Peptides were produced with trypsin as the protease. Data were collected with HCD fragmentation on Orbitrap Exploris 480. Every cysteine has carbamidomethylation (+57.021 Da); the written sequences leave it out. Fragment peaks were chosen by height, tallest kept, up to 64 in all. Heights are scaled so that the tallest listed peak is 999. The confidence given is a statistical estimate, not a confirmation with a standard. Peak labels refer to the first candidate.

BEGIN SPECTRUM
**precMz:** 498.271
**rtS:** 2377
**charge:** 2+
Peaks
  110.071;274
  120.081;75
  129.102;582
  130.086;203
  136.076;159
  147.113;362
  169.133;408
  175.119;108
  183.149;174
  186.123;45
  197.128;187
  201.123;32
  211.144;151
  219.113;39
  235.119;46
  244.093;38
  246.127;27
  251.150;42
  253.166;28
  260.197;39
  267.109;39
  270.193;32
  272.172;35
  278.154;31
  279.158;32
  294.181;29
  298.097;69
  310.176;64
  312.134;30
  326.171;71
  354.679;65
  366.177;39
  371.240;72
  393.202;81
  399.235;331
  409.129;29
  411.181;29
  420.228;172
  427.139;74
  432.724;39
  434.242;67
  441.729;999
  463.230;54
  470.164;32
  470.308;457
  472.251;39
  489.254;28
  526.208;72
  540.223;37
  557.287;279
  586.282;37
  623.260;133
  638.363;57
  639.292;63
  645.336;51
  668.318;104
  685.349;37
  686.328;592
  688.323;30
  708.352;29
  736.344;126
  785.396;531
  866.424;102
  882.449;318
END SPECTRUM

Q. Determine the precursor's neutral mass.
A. 994.527 Da. Working: subtract the proton mass 1.00728 from the m/z, then multiply by 2.

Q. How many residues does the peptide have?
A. 8 residues in total.

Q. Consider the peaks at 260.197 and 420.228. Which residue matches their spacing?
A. The two peaks differ by 160.031; this matches cysteine (C) with carbamidomethylation, residue mass 160.031.

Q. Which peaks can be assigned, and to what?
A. y1 at 147.113; y2 at 260.197; y3 at 420.228; y4 at 557.287; y5 at 686.328; y6 at 785.396; y6^2 at 393.202; y7 at 882.449; y7^2 at 441.729; b2 at 211.144; b6 at 736.344; y1-H2O at 129.102; y1-NH3 at 130.086; y5-H2O at 668.318; y7-H2O^2 at 432.724; a2 at 183.149; a6 at 708.352; int(PV-CO) at 169.133; int(PV) at 197.128; int(EH) at 267.109; int(HC) at 298.097; int(PVE) at 326.171; int(VEH) at 366.177; int(EHC-H2O) at 409.129; int(HCI) at 411.181; int(EHC) at 427.139; int(PVEH) at 463.230; int(VEHC) at 526.208; int(EHCI) at 540.223; int(PVEHC) at 623.260; imm(H) at 110.071

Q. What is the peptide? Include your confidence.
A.
1. LPVEHCIK | 99%

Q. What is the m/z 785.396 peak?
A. The peak at m/z 785.396 belongs to y6, i.e. the last 6 residues (VEHCIK), charge 1+.

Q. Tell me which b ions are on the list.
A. b2 and b6.

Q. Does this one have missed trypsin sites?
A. There are none.